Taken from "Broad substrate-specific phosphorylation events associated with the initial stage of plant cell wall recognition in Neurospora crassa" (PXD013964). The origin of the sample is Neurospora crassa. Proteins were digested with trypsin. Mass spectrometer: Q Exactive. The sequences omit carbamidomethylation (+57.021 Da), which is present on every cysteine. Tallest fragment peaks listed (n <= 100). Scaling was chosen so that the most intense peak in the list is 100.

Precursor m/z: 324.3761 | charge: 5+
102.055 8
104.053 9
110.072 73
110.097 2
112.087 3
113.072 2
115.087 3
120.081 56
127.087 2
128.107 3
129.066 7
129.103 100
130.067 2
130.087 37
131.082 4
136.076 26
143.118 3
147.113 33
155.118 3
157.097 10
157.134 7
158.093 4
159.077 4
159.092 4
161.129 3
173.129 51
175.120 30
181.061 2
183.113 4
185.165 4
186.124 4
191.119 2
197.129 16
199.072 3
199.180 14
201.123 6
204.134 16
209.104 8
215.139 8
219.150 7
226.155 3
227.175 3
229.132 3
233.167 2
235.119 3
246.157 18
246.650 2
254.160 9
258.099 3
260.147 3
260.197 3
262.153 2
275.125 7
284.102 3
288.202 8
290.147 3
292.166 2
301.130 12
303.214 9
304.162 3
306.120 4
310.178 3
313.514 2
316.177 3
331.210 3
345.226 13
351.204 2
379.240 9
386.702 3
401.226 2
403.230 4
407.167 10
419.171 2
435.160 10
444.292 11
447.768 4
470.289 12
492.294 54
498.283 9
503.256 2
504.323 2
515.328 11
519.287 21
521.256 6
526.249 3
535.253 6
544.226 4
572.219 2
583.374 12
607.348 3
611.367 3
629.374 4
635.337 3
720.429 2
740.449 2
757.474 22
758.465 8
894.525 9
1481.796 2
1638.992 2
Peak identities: 147.113 = y1; 260.197 = y2; 204.134 = y3^2; 504.323 = y4; 757.474 = y6; 379.240 = y6^2; 894.525 = y7; 447.768 = y7^2; 159.077 = b2; 129.103 = y1-18; 130.087 = y1-17; 740.449 = y6-17; 131.082 = a2; 498.283 = internal-PRPF; 611.367 = internal-PRPFI; 102.055 = imm. E; 110.072 = imm. H; 112.087 = imm. R-17; 120.081 = imm. F
Top candidate: ASLEDAHHPRPFIK - confident, 99%
Mods: none | Formula: C73H112N22O20 | Explained intensity: 41% | Backbone bonds with an ion: 7 of 13 | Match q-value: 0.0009 | From protein: MICOS complex subunit mic60 (mic60, Q7SFD8) | Protein's organism: Neurospora crassa